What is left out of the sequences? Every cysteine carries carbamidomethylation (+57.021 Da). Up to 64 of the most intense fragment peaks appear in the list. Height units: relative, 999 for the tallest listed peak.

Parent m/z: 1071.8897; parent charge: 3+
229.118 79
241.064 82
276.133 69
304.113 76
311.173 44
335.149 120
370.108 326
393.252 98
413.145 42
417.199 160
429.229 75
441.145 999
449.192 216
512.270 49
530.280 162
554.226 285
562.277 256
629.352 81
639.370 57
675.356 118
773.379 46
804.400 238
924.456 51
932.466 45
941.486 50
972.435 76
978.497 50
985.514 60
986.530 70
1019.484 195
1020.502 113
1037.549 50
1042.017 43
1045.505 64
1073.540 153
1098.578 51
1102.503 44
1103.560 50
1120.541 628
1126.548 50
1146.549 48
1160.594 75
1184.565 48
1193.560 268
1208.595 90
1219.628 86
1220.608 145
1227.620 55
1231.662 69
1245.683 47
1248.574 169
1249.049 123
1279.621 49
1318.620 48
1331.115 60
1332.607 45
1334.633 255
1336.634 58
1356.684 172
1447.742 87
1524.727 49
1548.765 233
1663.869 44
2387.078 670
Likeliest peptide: TSDIIVQDILEEPVITIDVTSQELLNCR
Probability: 99%
PTMs: only the fixed ones | Chemical formula: C138H233N35O50S | Calculated monoisotopic mass: 3212.6486 Da | Precursor mass error: -0.4 ppm | Explained intensity: 40% | Backbone bonds with an ion: 18 of 27 | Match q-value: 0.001 | Source protein: Titin isoform X1 (ttn.1, A0AC58GHJ4) | Taxon: Danio rerio | Neutral mass: 3212.647 Da
Explained peaks:
335.15 → y2
449.19 → y3
562.28 → y4
675.36 → y5
804.40 → y6
932.47 → y7
1019.48 → y8
1120.54 → y9
1219.63 → y10
1334.63 → y11
1447.74 → y12
1548.77 → y13
304.11 → b3
417.20 → b4
530.28 → b5
629.35 → b6
985.51 → b9
1356.68 → b12
1220.61 → y21-NH3^2
512.27 → b5-H2O
639.37 → PVITID internal

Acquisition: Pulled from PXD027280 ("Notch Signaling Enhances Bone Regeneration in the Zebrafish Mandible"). Species sampled: Danio rerio. Sample details: material: regenerating mandible tissue. Digestion of the proteins employed trypsin. Spectra were acquired on Q Exactive HF. The peak lists were processed by MaxQuant, which moves fragments of known charge to their 1+ m/z.